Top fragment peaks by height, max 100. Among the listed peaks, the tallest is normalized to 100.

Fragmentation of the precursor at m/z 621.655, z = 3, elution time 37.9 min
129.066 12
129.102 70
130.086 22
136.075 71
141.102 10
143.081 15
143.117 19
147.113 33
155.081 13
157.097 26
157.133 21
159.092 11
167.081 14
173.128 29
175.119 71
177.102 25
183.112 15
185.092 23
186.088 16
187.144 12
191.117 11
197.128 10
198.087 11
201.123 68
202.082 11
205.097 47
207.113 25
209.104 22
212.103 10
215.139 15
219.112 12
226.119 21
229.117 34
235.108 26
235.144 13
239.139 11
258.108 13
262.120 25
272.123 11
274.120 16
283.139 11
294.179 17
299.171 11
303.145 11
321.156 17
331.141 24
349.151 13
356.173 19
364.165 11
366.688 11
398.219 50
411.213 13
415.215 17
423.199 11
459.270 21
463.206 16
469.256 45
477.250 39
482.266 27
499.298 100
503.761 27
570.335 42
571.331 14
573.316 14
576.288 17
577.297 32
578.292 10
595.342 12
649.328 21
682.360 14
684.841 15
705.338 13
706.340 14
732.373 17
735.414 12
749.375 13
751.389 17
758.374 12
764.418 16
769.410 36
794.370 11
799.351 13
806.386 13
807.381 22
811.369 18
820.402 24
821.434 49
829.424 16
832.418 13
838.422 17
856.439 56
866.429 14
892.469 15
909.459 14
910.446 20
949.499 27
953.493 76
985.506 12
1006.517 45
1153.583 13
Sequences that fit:
  DLGTTAHPRGFPELSHK	45%
  anything else	55%
Identified fragments: y1 = 147.11; b2 = 229.12; b9 = 949.50; b10 = 1006.52; b10²⁺ = 503.76; b11 = 1153.58; b11²⁺ = 577.30; y1-H2O = 129.10; y1-NH3 = 130.09; y3-H2O²⁺ = 177.10; a2 = 201.12

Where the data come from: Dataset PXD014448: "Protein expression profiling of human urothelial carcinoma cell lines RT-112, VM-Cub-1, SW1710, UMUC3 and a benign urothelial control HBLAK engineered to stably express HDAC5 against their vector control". The biological source of the sample is Homo sapiens. The study examines how stable lentiviral overexpression of HDAC5 changes the proteome of four urothelial carcinoma cell lines (RT112, VM-Cub-1, SW1710, UM-UC-3), each compared with its vector-only control. A benign immortalized urothelial cell line (HBLAK) with vector only was included as a non-cancerous reference. Sample conditions: strain: RT-112; material: cultured cells; genotype: empty vector control; health: urothelial carcinoma; medium: DMEM GlutaMAX with 10% fetal calf serum. Enzyme: trypsin. Spectra were recorded on Q Exactive using HCD fragmentation.